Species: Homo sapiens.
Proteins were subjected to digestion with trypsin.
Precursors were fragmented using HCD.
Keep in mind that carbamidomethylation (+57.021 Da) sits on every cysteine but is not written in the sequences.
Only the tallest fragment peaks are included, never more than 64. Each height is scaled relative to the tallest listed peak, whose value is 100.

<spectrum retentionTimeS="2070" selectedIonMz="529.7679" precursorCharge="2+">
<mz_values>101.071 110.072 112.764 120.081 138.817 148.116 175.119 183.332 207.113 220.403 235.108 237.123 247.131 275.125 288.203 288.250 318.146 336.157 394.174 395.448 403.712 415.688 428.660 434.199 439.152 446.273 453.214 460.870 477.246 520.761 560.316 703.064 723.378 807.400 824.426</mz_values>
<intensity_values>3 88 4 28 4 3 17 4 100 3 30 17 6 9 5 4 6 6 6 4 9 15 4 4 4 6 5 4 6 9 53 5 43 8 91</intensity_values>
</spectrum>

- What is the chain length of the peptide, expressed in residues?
  The peptide is 9 residues long.

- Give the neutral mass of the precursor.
  By the relation M = (m/z − 1.00728) × 2, M is 1057.521 Da.

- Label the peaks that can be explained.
  - y1, 175.119
- y2, 288.203
- y4, 446.273
- y5, 560.316
- y6, 723.378
- y7, 824.426
- b2, 235.108
- b3, 336.157
- y7-NH3, 807.400
- y7-H2O^2, 403.712
- y8-H2O^2, 477.246
- b3-H2O, 318.146
- a2, 207.113
- precursor-H2O^2, 520.761
- Imm-F, 120.081

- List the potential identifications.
  SFTYNSALR, near certain

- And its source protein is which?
  Zinc finger protein 658 (ZNF658, Q5TYW1), residues 582 to 590 (other genes whose proteins hold it: 1).

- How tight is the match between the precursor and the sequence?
  Theoretical m/z 529.7669; mass error +1.9 ppm.

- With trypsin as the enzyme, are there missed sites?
  No site was missed.